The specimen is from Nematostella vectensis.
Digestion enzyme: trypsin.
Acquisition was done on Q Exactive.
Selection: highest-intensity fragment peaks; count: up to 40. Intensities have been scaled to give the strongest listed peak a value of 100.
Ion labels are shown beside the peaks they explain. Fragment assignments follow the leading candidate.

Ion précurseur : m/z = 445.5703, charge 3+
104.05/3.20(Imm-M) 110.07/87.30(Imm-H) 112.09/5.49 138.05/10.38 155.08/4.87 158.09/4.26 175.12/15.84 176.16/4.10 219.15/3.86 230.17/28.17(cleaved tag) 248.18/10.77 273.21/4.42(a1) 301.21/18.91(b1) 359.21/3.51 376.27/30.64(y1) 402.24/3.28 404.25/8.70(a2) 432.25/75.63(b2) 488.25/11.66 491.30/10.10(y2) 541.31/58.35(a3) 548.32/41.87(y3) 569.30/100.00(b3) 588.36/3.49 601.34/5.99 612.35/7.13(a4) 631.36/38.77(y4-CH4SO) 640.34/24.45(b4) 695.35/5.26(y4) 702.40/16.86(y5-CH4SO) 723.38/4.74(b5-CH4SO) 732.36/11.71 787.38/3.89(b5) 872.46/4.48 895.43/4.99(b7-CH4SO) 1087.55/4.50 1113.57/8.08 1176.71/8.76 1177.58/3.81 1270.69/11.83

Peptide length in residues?
Residues: 8.

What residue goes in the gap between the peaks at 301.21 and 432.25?
The separation is 131.04, consistent with methionine (M) at residue mass 131.04.

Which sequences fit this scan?
(+229.16)-AMHAM(+15.99)GDK(+229.16) (prob. 99%)

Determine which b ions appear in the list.
b1, b2, b3, b4 and b5.